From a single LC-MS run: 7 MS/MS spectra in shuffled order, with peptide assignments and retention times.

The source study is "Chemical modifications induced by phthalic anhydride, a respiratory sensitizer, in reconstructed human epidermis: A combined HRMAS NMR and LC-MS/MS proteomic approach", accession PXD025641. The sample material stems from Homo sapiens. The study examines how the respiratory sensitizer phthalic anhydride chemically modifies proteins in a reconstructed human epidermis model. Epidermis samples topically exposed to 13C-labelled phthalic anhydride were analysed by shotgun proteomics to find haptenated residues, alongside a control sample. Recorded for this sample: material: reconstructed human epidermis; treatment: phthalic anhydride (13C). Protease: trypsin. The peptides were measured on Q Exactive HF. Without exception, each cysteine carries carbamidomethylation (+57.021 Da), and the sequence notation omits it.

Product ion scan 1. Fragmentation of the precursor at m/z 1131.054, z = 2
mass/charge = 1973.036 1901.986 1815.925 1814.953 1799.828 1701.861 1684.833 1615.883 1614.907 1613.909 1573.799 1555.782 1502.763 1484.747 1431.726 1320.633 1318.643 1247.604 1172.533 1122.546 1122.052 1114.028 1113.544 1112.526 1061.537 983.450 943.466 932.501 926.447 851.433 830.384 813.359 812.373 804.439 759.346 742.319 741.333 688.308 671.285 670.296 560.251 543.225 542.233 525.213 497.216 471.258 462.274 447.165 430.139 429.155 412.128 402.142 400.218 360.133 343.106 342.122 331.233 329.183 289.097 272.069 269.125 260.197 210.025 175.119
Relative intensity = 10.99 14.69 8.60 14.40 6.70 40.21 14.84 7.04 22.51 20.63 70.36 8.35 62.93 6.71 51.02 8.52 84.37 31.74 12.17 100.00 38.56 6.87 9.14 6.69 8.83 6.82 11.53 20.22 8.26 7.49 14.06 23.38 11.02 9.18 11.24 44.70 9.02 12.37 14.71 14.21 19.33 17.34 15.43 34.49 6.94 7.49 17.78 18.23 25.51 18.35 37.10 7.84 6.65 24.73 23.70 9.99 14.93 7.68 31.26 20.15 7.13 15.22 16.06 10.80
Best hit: QCASLQAAIADAEQRGEMALK, 0.99
Identified fragments:
- 260.197: y(2)
- 331.233: y(3)
- 462.274: y(4)
- 804.439: y(7)
- 932.501: y(8)
- 1061.537: y(9)
- 1247.604: y(11)
- 1318.643: y(12)
- 1431.726: y(13)
- 1502.763: y(14)
- 1573.799: y(15)
- 1701.861: y(16)
- 851.433: y(16)²⁺
- 1814.953: y(17)
- 1901.986: y(18)
- 289.097: b(2)
- 360.133: b(3)
- 447.165: b(4)
- 560.251: b(5)
- 688.308: b(6)
- 759.346: b(7)
- 830.384: b(8)
- 943.466: b(9)
- 1799.828: b(17)
- 1484.747: y(14)-H2O
- 1555.782: y(15)-H2O
- 1684.833: y(16)-NH3
- 272.069: b(2)-NH3
- 342.122: b(3)-H2O
- 343.106: b(3)-NH3
- 429.155: b(4)-H2O
- 430.139: b(4)-NH3
- 543.225: b(5)-NH3
- 670.296: b(6)-H2O
- 671.285: b(6)-NH3
- 741.333: b(7)-H2O
- 742.319: b(7)-NH3
- 812.373: b(8)-H2O
- 813.359: b(8)-NH3
- 926.447: b(9)-NH3
- 1122.052: precursor-H2O²⁺
- 1122.546: precursor-NH3²⁺
- 329.183: internal SLQ
- 400.218: internal ASLQ
Eluted at 131.9 min

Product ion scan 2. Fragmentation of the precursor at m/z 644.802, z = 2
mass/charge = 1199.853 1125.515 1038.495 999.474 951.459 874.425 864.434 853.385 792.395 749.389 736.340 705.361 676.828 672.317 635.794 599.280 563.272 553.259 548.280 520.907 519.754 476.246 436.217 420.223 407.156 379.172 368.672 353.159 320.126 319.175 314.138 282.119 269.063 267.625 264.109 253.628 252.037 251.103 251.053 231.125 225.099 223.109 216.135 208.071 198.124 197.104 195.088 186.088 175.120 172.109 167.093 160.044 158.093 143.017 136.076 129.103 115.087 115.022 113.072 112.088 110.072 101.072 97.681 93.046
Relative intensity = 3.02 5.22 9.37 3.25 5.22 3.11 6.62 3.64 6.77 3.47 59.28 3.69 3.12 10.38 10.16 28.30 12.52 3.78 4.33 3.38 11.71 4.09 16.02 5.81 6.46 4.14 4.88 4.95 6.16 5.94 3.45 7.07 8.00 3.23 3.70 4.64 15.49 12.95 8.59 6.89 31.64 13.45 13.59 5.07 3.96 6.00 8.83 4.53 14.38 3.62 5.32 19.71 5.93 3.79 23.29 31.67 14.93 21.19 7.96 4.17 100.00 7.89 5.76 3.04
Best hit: YSSSKHYSSSR, 0.99
Identified fragments:
- 175.120: y(1)
- 436.217: y(4)
- 599.280: y(5)
- 736.340: y(6)
- 368.672: y(6)²⁺
- 864.434: y(7)
- 951.459: y(8)
- 1038.495: y(9)
- 519.754: y(9)²⁺
- 1125.515: y(10)
- 563.272: y(10)²⁺
- 251.103: b(2)
- 553.259: b(5)
- 853.385: b(7)
- 158.093: y(1)-NH3
- 320.126: b(3)-H2O
- 407.156: b(4)-H2O
- 672.317: b(6)-H2O
- 223.109: a(2)
- 635.794: precursor-H2O²⁺
- 198.124: internal SK-H2O
- 216.135: internal SK
- 110.072: Imm-H
- 112.088: Imm-R-NH3
- 136.076: Imm-Y
Eluted at 11.0 min

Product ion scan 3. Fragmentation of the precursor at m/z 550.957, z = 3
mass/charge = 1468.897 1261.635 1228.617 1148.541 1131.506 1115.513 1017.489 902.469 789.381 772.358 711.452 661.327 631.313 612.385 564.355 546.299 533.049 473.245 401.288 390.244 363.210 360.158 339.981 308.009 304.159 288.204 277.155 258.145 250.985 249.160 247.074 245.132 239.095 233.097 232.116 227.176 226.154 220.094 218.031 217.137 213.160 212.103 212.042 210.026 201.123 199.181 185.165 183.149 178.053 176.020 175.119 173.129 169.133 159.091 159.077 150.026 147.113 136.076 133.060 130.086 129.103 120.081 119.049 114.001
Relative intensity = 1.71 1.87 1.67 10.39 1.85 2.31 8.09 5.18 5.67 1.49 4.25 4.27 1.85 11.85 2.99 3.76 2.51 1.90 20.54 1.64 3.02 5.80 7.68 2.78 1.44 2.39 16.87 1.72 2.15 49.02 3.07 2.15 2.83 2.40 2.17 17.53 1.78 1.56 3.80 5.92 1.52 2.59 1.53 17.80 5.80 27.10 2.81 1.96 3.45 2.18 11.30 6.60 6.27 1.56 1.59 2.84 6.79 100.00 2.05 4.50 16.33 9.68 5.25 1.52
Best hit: YLLLMDLQDRNEK, 0.99
Identified fragments:
- 147.113: y(1)
- 546.299: y(4)
- 661.327: y(5)
- 789.381: y(6)
- 902.469: y(7)
- 1017.489: y(8)
- 1148.541: y(9)
- 1261.635: y(10)
- 631.313: y(10)²⁺
- 277.155: b(2)
- 390.244: b(3)
- 129.103: y(1)-H2O
- 130.086: y(1)-NH3
- 258.145: y(2)-H2O
- 772.358: y(6)-NH3
- 1131.506: y(9)-NH3
- 249.160: a(2)
- 199.181: internal LL-CO
- 217.137: internal LM-CO
- 227.176: internal LL
- 245.132: internal LM
- 247.074: internal MD
- 360.158: internal LMD
- 473.245: internal LLMD
- 136.076: Imm-Y
Eluted at 111.2 min

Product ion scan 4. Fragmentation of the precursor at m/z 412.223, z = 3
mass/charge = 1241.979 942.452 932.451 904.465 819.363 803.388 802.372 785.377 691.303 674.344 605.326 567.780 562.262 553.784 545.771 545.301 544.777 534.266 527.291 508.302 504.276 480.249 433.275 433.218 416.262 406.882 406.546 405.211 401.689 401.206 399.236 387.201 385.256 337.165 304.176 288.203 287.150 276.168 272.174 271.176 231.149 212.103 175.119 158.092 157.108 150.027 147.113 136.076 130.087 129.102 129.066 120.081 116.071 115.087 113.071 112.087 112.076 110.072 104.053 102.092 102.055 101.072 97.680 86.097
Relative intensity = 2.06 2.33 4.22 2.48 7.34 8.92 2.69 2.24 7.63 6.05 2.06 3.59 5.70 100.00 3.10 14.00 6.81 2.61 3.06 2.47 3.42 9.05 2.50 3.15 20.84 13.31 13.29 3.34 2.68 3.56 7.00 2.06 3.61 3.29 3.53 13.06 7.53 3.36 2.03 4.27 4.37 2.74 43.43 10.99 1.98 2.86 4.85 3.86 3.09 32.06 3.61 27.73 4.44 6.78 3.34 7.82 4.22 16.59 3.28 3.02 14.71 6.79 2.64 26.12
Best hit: KFREEEQLR, 0.99
Identified fragments:
- 175.119: y(1)
- 288.203: y(2)
- 416.262: y(3)
- 545.301: y(4)
- 674.344: y(5)
- 803.388: y(6)
- 480.249: y(7)²⁺
- 553.784: y(8)²⁺
- 276.168: b(2)
- 157.108: y(1)-H2O
- 158.092: y(1)-NH3
- 271.176: y(2)-NH3
- 399.236: y(3)-NH3
- 527.291: y(4)-H2O
- 785.377: y(6)-H2O
- 544.777: y(8)-H2O²⁺
- 337.165: b(5)-NH3²⁺
- 802.372: b(6)-NH3
- 401.689: b(6)-NH3²⁺
- 406.546: precursor-NH3³⁺
- 304.176: internal FR
- 433.218: internal FRE
- 562.262: internal FREE
- 86.097: Imm-L/I
- 101.072: Imm-Q
- 102.055: Imm-E
- 112.087: Imm-R-NH3
- 120.081: Imm-F
- 406.882: precursor-NH3³⁺ iso1
Eluted at 34.1 min

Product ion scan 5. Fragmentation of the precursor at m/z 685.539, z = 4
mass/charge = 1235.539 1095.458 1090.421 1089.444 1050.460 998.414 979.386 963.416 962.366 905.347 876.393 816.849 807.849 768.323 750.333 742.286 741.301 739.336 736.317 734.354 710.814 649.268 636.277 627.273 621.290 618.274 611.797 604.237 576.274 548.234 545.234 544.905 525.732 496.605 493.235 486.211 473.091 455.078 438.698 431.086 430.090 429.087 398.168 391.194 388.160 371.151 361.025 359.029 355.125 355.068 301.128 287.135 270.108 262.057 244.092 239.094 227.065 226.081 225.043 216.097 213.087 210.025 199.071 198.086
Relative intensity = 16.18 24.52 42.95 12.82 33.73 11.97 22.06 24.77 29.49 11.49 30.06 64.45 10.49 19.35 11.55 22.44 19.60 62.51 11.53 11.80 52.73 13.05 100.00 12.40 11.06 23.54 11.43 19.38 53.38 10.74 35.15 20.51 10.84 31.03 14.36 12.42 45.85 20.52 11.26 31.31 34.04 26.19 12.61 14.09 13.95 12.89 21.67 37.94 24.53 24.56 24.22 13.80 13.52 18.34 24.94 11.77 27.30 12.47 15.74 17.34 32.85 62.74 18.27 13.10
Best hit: QDQSYHYGQPDGQGQSSHYGQTDR, 0.99
Identified fragments:
- 391.194: y(3)
- 576.274: y(5)
- 739.336: y(6)
- 876.393: y(7)
- 438.698: y(7)²⁺
- 963.416: y(8)
- 1050.460: y(9)
- 525.732: y(9)²⁺
- 1235.539: y(11)
- 618.274: y(11)²⁺
- 710.814: y(13)²⁺
- 768.323: y(14)²⁺
- 816.849: y(15)²⁺
- 544.905: y(15)³⁺
- 244.092: b(2)
- 979.386: b(8)
- 807.849: y(15)-H2O²⁺
- 226.081: b(2)-H2O
- 227.065: b(2)-NH3
- 355.125: b(3)-NH3
- 604.237: b(5)-H2O
- 741.301: b(6)-H2O
- 742.286: b(6)-NH3
- 371.151: b(6)-H2O²⁺
- 905.347: b(7)-NH3
- 962.366: b(8)-NH3
- 1089.444: b(9)-H2O
- 1090.421: b(9)-NH3
- 216.097: a(2)
- 213.087: internal PD
- 270.108: internal PDG
- 287.135: internal GQT
- 301.128: internal YH
- 388.160: internal SYH
- 398.168: internal GQPD
- 486.211: internal HYGQ
Eluted at 51.0 min

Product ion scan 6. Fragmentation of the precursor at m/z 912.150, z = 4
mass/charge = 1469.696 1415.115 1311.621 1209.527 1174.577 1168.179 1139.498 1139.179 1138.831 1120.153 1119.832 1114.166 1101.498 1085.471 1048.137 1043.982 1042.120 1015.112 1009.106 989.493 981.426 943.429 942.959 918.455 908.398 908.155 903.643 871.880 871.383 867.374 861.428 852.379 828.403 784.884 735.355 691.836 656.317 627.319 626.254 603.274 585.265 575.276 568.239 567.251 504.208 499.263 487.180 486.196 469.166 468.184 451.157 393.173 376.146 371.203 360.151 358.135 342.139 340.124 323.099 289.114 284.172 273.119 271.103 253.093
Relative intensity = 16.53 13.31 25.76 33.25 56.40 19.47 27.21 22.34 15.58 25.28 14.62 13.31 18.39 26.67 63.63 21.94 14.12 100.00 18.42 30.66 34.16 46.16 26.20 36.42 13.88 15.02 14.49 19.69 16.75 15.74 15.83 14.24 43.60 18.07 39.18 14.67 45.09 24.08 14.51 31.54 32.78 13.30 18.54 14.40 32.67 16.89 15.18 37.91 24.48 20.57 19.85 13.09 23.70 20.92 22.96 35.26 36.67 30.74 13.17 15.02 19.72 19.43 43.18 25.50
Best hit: GSSGSQVTNSEGHSEDSDTQSVSAHGQAGPHQQSHK, 0.99
Identified fragments:
- 284.172: y(2)
- 371.203: y(3)
- 499.263: y(4)
- 627.319: y(5)
- 861.428: y(7)
- 918.455: y(8)
- 989.493: y(9)
- 1174.577: y(11)
- 1311.621: y(12)
- 656.317: y(12)²⁺
- 691.836: y(13)²⁺
- 1469.696: y(14)
- 735.355: y(14)²⁺
- 784.884: y(15)²⁺
- 828.403: y(16)²⁺
- 942.959: y(18)²⁺
- 1043.982: y(20)²⁺
- 1101.498: y(21)²⁺
- 1209.527: y(23)²⁺
- 852.379: y(24)³⁺
- 871.383: y(25)³⁺
- 943.429: y(27)³⁺
- 981.426: y(28)³⁺
- 1015.112: y(29)³⁺
- 1048.137: y(30)³⁺
- 1119.832: y(32)³⁺
- 1138.831: y(33)³⁺
- 289.114: b(4)
- 376.146: b(5)
- 504.208: b(6)
- 603.274: b(7)
- 271.103: b(4)-H2O
- 358.135: b(5)-H2O
- 486.196: b(6)-H2O
- 487.180: b(6)-NH3
- 585.265: b(7)-H2O
- 575.276: a(7)
- 273.119: internal GSQ
- 360.151: internal SGSQ
- 469.166: internal HSED
Eluted at 32.1 min

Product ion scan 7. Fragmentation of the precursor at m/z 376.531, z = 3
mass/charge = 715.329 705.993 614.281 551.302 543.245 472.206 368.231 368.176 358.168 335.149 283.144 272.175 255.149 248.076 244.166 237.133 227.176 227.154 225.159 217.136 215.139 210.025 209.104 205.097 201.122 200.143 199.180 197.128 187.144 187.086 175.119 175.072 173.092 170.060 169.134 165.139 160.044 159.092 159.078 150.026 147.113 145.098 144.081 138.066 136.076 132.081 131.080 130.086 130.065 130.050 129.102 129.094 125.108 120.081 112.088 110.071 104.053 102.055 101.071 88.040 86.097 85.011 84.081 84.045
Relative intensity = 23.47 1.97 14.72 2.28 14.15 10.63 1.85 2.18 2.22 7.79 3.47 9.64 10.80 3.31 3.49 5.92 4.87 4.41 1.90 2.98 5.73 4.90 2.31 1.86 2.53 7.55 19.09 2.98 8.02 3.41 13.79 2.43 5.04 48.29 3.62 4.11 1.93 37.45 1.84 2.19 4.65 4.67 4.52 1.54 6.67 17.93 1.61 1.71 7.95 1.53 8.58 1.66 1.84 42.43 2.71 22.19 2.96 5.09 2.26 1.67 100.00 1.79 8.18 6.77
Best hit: WLLTAAHCR, 0.99
Identified fragments:
- 175.119: y(1)
- 335.149: y(2)
- 472.206: y(3)
- 543.245: y(4)
- 614.281: y(5)
- 715.329: y(6)
- 358.168: y(6)²⁺
- 272.175: a(2)
- 145.098: internal TA-CO
- 173.092: internal TA
- 187.144: internal LT-CO
- 197.128: internal LT-H2O
- 199.180: internal LL-CO
- 209.104: internal AH
- 215.139: internal LT
- 227.176: internal LL
- 86.097: Imm-L/I
- 110.071: Imm-H
- 112.088: Imm-R-NH3
- 159.092: Imm-W
Eluted at 70.4 min